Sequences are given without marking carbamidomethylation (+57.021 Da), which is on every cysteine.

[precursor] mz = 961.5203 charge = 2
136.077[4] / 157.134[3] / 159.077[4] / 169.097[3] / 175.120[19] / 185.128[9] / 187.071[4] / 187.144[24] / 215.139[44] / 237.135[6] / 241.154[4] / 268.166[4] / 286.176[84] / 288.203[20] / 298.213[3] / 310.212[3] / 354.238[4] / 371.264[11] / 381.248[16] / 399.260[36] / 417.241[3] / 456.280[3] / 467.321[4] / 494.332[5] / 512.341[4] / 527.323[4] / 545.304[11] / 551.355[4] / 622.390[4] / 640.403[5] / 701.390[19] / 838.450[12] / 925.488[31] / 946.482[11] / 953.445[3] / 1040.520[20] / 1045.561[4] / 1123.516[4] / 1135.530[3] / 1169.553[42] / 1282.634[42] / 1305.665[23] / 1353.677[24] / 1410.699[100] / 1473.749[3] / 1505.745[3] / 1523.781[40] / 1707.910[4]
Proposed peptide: TLALLGALEDSHGVQELR (0.99)
Mods: none; Molecular formula: C83H140N24O28; Monoisotopic mass: 1921.0269 Da; Mass error: -0.4 ppm; Intensity explained: 87%; Backbone bonds with an ion: 15 of 17; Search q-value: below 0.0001; Neutral mass: 1921.026 Da; Stretches of unproven order: T1-L2, G13-V14
What each peak is: 157.13 (int. LA-CO), 175.12 (y_1), 185.13 (int. LA), 187.14 (a_2), 215.14 (b_2), 268.17 (b_3-H2O), 286.18 (b_3), 288.20 (y_2), 298.21 (int. LAL), 371.26 (a_4), 381.25 (b_4-H2O), 399.26 (b_4), 417.24 (y_3), 494.33 (b_5-H2O), 512.34 (b_5), 545.30 (y_4), 551.36 (b_6-H2O), 622.39 (b_7-H2O), 640.40 (b_7), 701.39 (y_6), 838.45 (y_7), 925.49 (y_8), 1040.52 (y_9), 1169.55 (y_10), 1282.63 (y_11), 1353.68 (y_12), 1410.70 (y_13), 1523.78 (y_14), 1707.91 (y_16)

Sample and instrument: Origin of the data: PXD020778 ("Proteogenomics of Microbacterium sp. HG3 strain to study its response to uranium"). Sample origin: Microbacterium sp. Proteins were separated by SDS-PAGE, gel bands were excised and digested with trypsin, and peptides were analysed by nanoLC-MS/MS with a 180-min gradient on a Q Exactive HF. Sample details: strain: HG3. The proteins were cleaved with trypsin. MS instrument: Q Exactive HF.